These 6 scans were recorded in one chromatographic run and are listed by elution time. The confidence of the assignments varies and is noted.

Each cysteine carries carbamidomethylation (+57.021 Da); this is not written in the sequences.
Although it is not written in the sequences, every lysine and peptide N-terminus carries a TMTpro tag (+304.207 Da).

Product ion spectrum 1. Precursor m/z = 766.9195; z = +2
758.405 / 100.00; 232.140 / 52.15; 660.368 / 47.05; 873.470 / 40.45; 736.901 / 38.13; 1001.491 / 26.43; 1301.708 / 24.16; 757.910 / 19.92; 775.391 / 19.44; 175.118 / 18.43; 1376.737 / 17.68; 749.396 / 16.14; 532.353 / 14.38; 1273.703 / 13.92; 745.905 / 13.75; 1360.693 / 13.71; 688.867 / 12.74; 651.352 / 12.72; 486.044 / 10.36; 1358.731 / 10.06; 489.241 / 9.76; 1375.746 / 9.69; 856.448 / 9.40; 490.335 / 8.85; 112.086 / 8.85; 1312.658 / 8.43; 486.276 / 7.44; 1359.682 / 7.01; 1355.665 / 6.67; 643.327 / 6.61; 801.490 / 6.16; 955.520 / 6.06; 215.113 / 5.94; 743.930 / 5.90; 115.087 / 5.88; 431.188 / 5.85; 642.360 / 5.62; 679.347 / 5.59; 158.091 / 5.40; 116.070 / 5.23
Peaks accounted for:
112.086  imm R-17
158.091  y1-17
175.118  y1
215.113  y2-17
232.140  y2
431.188  y4-17
532.353  b2
642.360  y6-18
651.352  b9^2
660.368  y6
757.910  precursor-18^2
758.405  precursor-17^2
775.391  y7
856.448  b5-17
873.470  b5
955.520  b6-17
1001.491  y9
1273.703  a9
1301.708  b9
1358.731  b10
Rank 1: ARPEDVISEGR
Estimated confidence: 99%

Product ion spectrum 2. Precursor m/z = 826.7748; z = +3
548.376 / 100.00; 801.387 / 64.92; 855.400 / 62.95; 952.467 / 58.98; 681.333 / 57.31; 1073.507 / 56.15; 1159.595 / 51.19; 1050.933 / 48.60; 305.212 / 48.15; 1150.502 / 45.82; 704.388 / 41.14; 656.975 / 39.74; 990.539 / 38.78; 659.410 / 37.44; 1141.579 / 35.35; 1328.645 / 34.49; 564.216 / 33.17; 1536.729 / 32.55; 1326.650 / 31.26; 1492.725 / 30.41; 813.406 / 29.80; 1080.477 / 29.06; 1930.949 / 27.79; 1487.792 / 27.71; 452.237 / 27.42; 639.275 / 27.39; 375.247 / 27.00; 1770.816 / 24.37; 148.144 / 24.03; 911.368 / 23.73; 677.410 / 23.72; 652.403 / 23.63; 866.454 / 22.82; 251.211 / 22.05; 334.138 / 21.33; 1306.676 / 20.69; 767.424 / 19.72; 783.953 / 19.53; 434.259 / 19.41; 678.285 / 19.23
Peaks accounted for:
305.212  cleaved tag
434.259  b1
548.376  y2
659.410  y3-18
677.410  y3
783.953  y9^2
855.400  b4
990.539  y6
1930.949  b12
Rank 1: EEYEGSGKPESEPK
Estimated confidence: 90%

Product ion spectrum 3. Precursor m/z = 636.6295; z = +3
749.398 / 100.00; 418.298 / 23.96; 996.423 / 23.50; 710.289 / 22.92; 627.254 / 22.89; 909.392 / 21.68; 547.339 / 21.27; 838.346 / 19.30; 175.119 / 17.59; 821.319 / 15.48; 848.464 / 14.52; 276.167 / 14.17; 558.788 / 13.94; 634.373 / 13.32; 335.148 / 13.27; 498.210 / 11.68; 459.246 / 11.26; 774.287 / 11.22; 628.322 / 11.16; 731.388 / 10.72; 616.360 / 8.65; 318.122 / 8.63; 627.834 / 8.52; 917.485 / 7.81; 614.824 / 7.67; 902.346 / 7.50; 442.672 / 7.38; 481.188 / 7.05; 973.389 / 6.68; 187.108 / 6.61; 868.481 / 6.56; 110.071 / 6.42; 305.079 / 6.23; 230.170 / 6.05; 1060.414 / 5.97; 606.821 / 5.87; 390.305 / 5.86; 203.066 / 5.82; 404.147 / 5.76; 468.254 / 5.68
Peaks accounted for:
175.119  y1
187.108  int. VS
203.066  int. SD
318.122  y2-17
335.148  y2
390.305  a1
418.298  b1
442.672  y6-18^2
481.188  y3-17
498.210  y3
547.339  b2
616.360  b3-18
627.254  y4
634.373  b3
710.289  y5-64
731.388  b4-18
749.398  b4
774.287  y5
838.346  y6-64
848.464  b5
902.346  y6
917.485  b6-18
973.389  y7
996.423  y8-64
1060.414  y8
Rank 1: LESDVSAQM(ox)EYCR
Estimated confidence: 99%

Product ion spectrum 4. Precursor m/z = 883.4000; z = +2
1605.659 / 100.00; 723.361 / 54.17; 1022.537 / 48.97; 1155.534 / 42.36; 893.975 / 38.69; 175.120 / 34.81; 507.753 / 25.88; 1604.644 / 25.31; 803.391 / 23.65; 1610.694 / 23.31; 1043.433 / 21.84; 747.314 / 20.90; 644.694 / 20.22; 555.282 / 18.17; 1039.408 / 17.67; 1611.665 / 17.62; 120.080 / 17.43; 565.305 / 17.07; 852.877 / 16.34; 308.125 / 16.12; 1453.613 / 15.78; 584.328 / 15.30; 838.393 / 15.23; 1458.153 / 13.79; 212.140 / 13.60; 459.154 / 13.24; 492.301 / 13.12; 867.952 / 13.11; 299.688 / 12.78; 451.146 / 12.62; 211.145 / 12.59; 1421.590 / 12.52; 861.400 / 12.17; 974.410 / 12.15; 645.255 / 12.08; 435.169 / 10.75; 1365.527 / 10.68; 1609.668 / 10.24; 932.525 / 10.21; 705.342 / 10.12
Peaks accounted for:
120.080  imm F
175.120  y1
451.146  int. YGDD
492.301  y4
565.305  a3
723.361  y6
838.393  y7
1043.433  b7
1421.590  b10
Rank 1: GACYGDDACFVAR
Estimated confidence: 90%

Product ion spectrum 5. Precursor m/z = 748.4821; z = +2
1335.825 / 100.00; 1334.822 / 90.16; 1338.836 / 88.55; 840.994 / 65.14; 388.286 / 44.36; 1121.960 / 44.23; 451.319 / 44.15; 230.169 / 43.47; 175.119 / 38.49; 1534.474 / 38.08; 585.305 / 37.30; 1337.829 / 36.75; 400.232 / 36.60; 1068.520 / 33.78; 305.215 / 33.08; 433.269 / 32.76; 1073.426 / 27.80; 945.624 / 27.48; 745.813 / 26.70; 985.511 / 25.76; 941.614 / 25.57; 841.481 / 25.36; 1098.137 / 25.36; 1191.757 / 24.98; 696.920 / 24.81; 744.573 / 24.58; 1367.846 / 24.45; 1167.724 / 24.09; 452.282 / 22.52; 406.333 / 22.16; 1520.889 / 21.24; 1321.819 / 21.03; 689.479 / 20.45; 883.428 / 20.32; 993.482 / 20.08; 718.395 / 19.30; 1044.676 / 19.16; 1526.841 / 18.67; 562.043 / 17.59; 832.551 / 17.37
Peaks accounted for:
175.119  y1
305.215  cleaved tag
400.232  y3
452.282  b1
945.624  y5
1044.676  y6
Rank 1: FVLKPQR
Estimated confidence: 70%

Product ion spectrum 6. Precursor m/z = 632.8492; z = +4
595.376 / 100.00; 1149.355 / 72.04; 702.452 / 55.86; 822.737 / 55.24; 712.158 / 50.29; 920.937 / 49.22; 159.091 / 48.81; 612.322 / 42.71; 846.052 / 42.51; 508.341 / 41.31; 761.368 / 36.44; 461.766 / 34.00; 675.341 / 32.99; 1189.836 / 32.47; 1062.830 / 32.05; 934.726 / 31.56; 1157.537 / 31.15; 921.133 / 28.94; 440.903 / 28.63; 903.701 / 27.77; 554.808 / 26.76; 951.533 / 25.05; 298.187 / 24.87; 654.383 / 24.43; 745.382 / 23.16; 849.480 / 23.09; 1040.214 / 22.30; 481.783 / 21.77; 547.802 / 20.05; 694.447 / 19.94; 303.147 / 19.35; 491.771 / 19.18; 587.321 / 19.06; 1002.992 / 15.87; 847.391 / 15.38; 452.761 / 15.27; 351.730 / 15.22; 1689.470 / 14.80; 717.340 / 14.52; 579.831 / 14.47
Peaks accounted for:
159.091  imm W
298.187  y3^2
508.341  y2
595.376  y3
612.322  int. PLACGI
694.447  y4
702.452  b5
849.480  b6
Rank 1: IGVGAM(ox)TWSPLACGIVSGK
Estimated confidence: 90%

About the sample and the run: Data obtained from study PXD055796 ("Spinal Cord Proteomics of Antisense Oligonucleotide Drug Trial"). The biological material was derived from Homo sapiens. Digestion protease: trypsin. Spectra were acquired by HCD fragmentation; the instrument was Orbitrap Astral.